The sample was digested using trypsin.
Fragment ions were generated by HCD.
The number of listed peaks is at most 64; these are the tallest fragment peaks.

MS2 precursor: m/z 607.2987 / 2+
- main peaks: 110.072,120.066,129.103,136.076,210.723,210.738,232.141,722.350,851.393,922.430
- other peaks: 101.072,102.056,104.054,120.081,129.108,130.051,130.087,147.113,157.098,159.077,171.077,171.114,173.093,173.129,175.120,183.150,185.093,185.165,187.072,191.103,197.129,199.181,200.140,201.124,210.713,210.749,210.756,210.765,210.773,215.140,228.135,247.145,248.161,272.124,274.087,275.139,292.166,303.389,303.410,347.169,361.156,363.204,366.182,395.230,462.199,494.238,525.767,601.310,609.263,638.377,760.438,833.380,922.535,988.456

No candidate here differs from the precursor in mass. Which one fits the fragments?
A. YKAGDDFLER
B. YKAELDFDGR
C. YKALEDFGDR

Answer: B

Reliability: 99%
Peak annotations:
mz,ion
102.056,immonium E
120.081,immonium F
136.076,immonium Y
175.120,y1
232.141,y2
275.139,b2-NH3
292.166,b2
347.169,y3
363.204,b3
494.238,y4
525.767,y9++
609.263,y5
722.350,y6
833.380,y7-H2O
851.393,y7
922.430,y8